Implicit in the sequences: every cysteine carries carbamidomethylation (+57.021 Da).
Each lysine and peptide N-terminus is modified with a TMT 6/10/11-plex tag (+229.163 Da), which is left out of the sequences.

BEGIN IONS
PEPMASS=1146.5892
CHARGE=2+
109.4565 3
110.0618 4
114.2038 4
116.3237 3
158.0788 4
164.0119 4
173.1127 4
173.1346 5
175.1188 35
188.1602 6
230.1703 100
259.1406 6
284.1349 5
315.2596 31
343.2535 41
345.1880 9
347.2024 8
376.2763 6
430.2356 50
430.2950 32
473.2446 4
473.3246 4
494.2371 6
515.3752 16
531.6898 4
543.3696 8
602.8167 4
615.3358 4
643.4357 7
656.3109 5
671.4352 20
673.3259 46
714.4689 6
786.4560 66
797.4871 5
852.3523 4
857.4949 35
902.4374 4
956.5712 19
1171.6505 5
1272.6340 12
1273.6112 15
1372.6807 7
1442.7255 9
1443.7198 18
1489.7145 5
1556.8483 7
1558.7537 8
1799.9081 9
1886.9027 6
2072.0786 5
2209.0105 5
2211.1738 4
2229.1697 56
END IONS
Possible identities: {"LSLQDAVSQGVIDQDM[Oxidation]ATR": "99%"}
Mods: oxidation on M16; Chemical formula: C92[13C]4H163N26[15N]O35S; Theoretical neutral mass: 2291.1630 Da; Bond coverage: 11 of 18; From protein: Desmoplakin (DSP, P15924)
Peak labels: y1 = 175.1188, y3 = 347.2024, y4 = 494.2371, y7 = 852.3523, b1 = 343.2535, b3 = 543.3696, b4 = 671.4352, b5 = 786.4560, b6 = 857.4949, b7 = 956.5712, b9 = 1171.6505, y2-NH3 = 259.1406, y6-CH4SO = 673.3259, y14-CH4SO = 1442.7255, a1 = 315.2596, a3 = 515.3752, a4 = 643.4357, cleaved tag = 230.1703

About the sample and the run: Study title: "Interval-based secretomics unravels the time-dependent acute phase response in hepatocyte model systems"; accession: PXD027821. The analysed material came from Homo sapiens. Sample details: material: secretome (cell culture supernatant). The digesting enzyme was trypsin. The instrument in this experiment was Q Exactive.